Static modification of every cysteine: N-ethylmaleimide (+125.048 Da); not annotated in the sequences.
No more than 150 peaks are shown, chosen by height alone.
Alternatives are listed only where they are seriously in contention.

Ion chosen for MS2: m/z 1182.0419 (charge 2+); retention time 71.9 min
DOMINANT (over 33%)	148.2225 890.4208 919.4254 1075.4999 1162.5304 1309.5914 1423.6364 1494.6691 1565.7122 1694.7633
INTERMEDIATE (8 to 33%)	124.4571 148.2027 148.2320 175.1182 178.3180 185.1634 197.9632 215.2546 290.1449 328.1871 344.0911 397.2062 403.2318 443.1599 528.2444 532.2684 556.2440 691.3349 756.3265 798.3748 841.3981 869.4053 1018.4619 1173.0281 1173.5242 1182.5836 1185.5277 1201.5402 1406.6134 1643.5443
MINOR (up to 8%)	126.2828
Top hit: IVDCIEAANFSGQTQEEIDR [99%]
Modified residues: only the fixed ones
Formula: C99H155N27O38S
Calculated mass: 2362.0747 Da
Mass error: -2.3 ppm
Share of listed intensity explained: 73%
Neutral mass: 2362.069 Da
Order not fixed by the main ion series: I1-D3, T14-E16
Annotation:
  175.1182 y1
  290.1449 y2
  403.2318 y3
  532.2684 y4
  890.4208 y7
  1018.4619 y8
  1075.4999 y9
  1162.5304 y10
  1309.5914 y11
  1423.6364 y12
  1494.6691 y13
  1565.7122 y14
  1694.7633 y15
  328.1871 b3
  556.2440 b4
  798.3748 b6
  869.4053 b7
  1201.5402 b10
  1406.6134 y12-NH3
  185.1634 a2
  528.2444 a4
  1173.0281 p-H2O++
  344.0911 int(DC)
  443.1599 int(VDC)
  1173.5242 p-H2O++ 13C

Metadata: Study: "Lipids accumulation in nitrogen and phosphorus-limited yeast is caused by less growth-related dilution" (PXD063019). Organisms in this study: Yarrowia lipolytica and Rhodotorula toruloides. Sample details: strain: IFO0880; material: cells; method: label-free data-dependent acquisition, Orbitrap Fusion Lumos. Protein digestion was performed with trypsin. Fragmentation was carried out by HCD.